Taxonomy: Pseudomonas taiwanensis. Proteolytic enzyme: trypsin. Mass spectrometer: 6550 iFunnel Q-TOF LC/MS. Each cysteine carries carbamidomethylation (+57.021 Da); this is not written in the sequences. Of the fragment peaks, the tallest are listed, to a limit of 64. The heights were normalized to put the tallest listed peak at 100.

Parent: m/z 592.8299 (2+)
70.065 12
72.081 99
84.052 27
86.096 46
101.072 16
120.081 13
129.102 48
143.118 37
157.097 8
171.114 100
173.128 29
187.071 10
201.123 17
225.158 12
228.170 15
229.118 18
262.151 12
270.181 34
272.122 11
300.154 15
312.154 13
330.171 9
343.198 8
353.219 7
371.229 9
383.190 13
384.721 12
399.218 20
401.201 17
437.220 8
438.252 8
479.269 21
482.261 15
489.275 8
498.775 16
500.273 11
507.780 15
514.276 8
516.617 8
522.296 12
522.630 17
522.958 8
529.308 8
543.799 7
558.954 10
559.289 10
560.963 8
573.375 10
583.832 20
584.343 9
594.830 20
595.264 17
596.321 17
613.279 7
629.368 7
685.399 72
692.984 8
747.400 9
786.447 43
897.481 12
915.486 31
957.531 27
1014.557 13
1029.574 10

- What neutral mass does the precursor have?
  By the relation M = (m/z − 1.00728) × 2, M is 1183.645 Da.

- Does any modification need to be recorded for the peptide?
  None.

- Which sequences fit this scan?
  1. VAVETPVNLSR | 99%

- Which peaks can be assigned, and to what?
  y2 262.151, y4 489.275, y6 685.399, y6(2+) 343.198, y7 786.447, y8 915.486, y9 1014.557, y9(2+) 507.780, b2 171.114, b3 270.181, b4 399.218, b5 500.273, y7-18(2+) 384.721, y8-18 897.481, y9-18(2+) 498.775, b5-18 482.261, a2 143.118, a4 371.229, precursor-18(2+) 583.832, int(LS-28) 173.128, int(LS) 201.123, int(VE) 229.118, int(AVE) 300.154, int(AVET) 401.201, imm P 70.065, imm V 72.081, imm L/I 86.096